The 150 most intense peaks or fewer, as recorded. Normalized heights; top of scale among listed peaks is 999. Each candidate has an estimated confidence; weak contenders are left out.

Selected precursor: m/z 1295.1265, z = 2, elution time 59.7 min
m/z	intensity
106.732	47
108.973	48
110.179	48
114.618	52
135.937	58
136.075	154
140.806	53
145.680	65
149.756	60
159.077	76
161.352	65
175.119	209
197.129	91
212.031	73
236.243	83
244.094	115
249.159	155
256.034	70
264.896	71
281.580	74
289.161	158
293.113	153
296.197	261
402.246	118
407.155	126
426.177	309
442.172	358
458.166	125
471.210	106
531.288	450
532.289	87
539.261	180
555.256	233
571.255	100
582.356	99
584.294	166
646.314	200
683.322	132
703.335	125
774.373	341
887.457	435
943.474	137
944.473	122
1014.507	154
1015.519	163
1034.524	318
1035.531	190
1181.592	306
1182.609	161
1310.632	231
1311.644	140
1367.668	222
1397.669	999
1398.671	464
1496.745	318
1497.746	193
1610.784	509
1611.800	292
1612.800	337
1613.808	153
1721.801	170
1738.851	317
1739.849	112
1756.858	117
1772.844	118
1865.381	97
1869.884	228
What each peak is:
* 175.119 = y1 +R
* 289.161 = y2 +N
* 402.246 = y3 +L
* 531.288 = y4 +E
* 646.314 = y5 +D
* 774.373 = y6 +Q
* 887.457 = y7 +L
* 1034.524 = y8 +F
* 1181.592 = y9 +F
* 1310.632 = y10 +E
* 1397.669 = y11 +S
* 1496.745 = y12 +V
* 1610.784 = y13 +N
* 1738.851 = y14 +Q
* 1869.884 = y15 +M
* 1721.801 = y14-NH3
* 296.197 = b3-H2O
* 703.335 = b6-NH3
* 244.094 = int EN
* 293.113 = int YE
* 407.155 = int YEN
* 136.075 = immonium Y
* 532.289 = y4 M+1
* 1035.531 = y8 M+1
* 1311.644 = y10 M+1
* 1398.671 = y11 M+1
* 1497.746 = y12 M+1
* 1611.800 = y13 M+1
* 1612.800 = y13 M+2
* 1613.808 = y13 M+3
* 1739.849 = y14 M+1
Top hit: LSLYENMQNVSEFFLQDELNR - 90%
Chemical formula: C114H173N29O38S
Theoretical neutral mass: 2588.2217 Da
Error: +6.5 ppm
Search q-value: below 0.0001
Stretches of unproven order: L1-N6

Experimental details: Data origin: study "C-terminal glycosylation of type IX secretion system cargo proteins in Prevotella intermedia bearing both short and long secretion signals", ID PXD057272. Sample origin: Prevotella intermedia ATCC 25611 = DSM 20706. The study characterises C-terminal glycosylation and signal cleavage of type IX secretion system cargo proteins in Prevotella intermedia, which carry short or long C-terminal signal domains. Membrane and outer membrane vesicle fractions were partially deglycosylated, separated by SDS-PAGE into gel segments and analysed by LC-MS/MS; culture fluid proteins below 10 kDa were analysed to locate cleavage sites. Digested with trypsin. The instrument was Orbitrap Fusion Lumos.